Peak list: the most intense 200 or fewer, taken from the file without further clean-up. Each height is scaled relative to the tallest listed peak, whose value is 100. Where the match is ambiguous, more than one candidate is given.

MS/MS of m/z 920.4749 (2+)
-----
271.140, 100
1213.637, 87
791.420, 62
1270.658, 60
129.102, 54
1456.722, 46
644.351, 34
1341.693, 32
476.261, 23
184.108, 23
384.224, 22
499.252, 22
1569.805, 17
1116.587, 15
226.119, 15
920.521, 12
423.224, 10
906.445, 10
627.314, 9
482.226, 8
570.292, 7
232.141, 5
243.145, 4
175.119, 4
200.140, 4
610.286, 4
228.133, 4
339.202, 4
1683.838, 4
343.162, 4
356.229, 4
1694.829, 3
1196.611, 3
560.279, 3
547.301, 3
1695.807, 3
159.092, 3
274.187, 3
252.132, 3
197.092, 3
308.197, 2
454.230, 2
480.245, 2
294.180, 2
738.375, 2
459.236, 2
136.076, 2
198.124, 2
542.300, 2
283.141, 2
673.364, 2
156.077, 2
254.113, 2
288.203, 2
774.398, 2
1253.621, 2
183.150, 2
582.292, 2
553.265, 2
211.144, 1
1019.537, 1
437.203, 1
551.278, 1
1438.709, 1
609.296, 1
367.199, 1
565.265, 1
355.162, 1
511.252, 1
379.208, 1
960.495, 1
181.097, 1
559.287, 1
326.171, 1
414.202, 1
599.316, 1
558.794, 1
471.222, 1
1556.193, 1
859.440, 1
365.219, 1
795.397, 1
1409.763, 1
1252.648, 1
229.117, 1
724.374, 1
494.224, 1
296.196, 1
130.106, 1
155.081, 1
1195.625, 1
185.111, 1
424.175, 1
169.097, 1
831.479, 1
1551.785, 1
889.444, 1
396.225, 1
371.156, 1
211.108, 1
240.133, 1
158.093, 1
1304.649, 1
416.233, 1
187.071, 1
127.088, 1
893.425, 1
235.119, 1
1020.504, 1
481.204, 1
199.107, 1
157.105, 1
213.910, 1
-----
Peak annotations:
* 127.09 = GP-CO internal
* 129.10 = a1
* 130.11 = a1 iso1
* 155.08 = GP internal
* 158.09 = y1-NH3
* 169.10 = PA internal
* 175.12 = y1
* 183.15 = PL-CO internal
* 187.07 = DA internal
* 200.14 = NI-CO internal
* 211.14 = PL internal
* 226.12 = AGP internal
* 228.13 = NI internal
* 229.12 = ID internal
* 232.14 = y2
* 243.15 = a2
* 252.13 = GPP internal
* 254.11 = b2-NH3
* 271.14 = b2
* 308.20 = PPL internal
* 326.17 = PLD internal
* 343.16 = NID internal
* 356.23 = a3
* 365.22 = GPPL internal
* 367.20 = b3-NH3
* 379.21 = y3
* 384.22 = b3
* 423.22 = PPLD internal
* 459.24 = y4-NH3
* 476.26 = y4
* 482.23 = b4-NH3
* 499.25 = b4
* 547.30 = y5
* 553.27 = b5-NH3
* 558.79 = y10++
* 570.29 = b5
* 599.32 = a6
* 609.30 = b6-H2O
* 610.29 = b6-NH3
* 627.31 = b6
* 644.35 = y6
* 774.40 = y7-NH3
* 791.42 = y7
* 906.45 = y8
* 1019.54 = y9
* 1116.59 = y10
* 1195.63 = y11-H2O
* 1213.64 = y11
* 1252.65 = y12-H2O
* 1253.62 = y12-NH3
* 1270.66 = y12
* 1341.69 = y13
* 1438.71 = y14-H2O
* 1456.72 = y14
* 1551.79 = y15-H2O
* 1569.81 = y15
* 1683.84 = y16
Sequences that fit:
- [Carbamidomethyl]-VNIDAGPPLDFPAPFGR: 0.45
Observed mass: 1838.935 Da

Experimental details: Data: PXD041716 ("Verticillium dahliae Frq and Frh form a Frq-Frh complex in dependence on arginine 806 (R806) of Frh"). The sample under study is from Verticillium dahliae JR2. Proteolysis was carried out with trypsin. Instrument for these spectra: Q Exactive HF. Charge deconvolution was applied to those fragments whose charge was readable.